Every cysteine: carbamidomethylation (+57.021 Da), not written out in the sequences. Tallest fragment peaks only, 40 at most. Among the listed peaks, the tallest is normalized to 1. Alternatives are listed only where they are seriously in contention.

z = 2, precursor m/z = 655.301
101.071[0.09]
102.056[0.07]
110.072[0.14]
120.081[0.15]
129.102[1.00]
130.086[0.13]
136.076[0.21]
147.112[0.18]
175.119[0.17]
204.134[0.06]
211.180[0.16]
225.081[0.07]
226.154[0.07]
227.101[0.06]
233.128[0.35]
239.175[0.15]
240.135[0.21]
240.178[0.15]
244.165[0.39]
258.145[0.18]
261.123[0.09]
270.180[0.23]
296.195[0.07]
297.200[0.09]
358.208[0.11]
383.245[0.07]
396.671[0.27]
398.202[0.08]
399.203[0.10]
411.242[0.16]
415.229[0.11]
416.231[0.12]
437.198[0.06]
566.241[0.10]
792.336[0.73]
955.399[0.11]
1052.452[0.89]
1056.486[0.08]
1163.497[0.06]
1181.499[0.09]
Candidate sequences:
- KEPYPEEMMR (99%)
PTMs: none
Elemental formula: C56H88N14O18S2
Matched intensity: 48%
Cleavages seen: 7 of 9
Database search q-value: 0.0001
Protein: Tight junction protein ZO-1 (Tjp1, A0A0G2K2P5)
Position in protein: 1005-1014
Species: Rattus norvegicus
Observed mass: 1308.587 Da
Peak identities: 1052.452 y8+, 792.336 y6+, 233.128 internal PY-CO, 396.671 y6++, 240.135 b2-H2O+, 136.076 Y immonium, 258.145 b2+, 175.119 y1+, 955.399 y7+, 566.241 y4+, 261.123 internal PY, 1181.499 y9+, 102.056 E immonium, 437.198 y3+, 227.101 internal EP, 1163.497 y9-H2O+

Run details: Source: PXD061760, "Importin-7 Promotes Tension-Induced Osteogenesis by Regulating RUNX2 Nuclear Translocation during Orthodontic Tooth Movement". Sample from Rattus norvegicus. Sample conditions: material: bone marrow mesenchymal stem cells (lysate); pull-down: IgG control; extract: immunoprecipitate. Protein digestion was performed with trypsin. Spectrometer: Q Exactive. Fragments with a clear isotope pattern were recalculated as singly charged ions.